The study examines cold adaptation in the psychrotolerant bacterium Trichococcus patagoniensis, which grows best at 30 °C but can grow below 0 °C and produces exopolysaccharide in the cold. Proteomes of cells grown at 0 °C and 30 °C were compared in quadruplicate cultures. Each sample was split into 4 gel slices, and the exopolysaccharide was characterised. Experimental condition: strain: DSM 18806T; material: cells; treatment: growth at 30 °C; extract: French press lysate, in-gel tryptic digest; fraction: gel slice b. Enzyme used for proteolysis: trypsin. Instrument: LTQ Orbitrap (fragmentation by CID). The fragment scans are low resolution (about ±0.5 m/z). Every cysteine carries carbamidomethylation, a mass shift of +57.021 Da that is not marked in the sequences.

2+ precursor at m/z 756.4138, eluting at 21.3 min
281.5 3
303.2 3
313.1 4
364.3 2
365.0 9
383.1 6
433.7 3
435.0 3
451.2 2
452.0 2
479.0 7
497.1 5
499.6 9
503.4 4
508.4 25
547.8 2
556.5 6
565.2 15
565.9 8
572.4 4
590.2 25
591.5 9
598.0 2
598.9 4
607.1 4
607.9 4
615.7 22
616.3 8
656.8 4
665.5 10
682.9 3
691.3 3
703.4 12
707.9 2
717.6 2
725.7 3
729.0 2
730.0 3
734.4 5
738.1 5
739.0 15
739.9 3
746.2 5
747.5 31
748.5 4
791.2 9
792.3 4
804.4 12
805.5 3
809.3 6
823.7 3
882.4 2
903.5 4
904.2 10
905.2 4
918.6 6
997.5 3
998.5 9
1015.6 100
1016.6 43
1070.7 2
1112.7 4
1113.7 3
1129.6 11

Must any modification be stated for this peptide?
Yes, the peptide has cyclisation to pyroglutamate on the N-terminus.

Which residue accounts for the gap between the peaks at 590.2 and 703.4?
gap=113.2; residue=leucine or isoleucine (L/I); residue mass=113.1

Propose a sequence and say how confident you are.
[Gln->pyro-Glu]-QAVTNPNTISSIKR, probability 99%

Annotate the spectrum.
y_2	303.2
b_4-18	365.0
b_4	383.1
b_5	497.1
y_4	503.4
y_9^2	508.4
y_10^2	565.2
y_5	590.2
y_11^2	615.7
y_12^2	665.5
b_7-17	691.3
y_6	703.4
p-18^2	747.5
b_8-18	791.2
y_7	804.4
y_7 isotope	805.5
b_8	809.3
b_9-18	904.2
b_9-18 isotope	905.2
y_8	918.6
y_9-18	997.5
y_9-17	998.5
y_9	1015.6
y_9 isotope	1016.6
y_10	1129.6

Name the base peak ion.
That's y_9 at m/z 1015.6, in other words the last 9 residues (PNTISSIKR), charge 1+.